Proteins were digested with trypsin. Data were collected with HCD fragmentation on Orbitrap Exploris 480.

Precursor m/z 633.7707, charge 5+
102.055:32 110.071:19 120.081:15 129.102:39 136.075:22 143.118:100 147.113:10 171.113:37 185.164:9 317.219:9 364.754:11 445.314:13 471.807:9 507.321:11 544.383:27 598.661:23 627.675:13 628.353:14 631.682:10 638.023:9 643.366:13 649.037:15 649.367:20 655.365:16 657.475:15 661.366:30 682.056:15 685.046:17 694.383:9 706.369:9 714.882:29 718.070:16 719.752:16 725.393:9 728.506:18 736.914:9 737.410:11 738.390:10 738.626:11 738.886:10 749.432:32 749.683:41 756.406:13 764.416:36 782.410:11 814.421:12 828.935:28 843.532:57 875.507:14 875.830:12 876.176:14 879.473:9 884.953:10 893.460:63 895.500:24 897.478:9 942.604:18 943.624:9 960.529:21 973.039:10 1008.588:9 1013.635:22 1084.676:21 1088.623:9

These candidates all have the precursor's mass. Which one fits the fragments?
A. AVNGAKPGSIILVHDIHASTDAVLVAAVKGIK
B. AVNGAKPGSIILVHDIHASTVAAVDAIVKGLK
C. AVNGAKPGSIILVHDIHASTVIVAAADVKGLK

Best fit: B

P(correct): 0.99
Labelled peaks: 143.118 a2 | 843.532 y8 | 129.102 y1-18 | 171.113 b2 | 764.416 b9-18 | 661.366 b20^3 | 544.383 y5 | 895.500 b10 | 1013.635 y10 | 1084.676 y11 | 649.367 y19^3 13C | 110.071 Imm-H | 728.506 y7 | 942.604 y9 | 718.070 b22^3 | 719.752 y21^3 | 657.475 y6 | 682.056 y20^3 | 649.037 y19^3 | 875.507 y26^3 | 445.314 y4 | 627.675 b19^3 | 364.754 y7^2 | 507.321 y10^2 | 737.410 b15^2 13C | 782.410 b9 | 147.113 y1 | 973.039 y19^2 | 694.383 b21^3 | 736.914 b15^2 | 1008.588 b11 | 317.219 y3 | 471.807 y9^2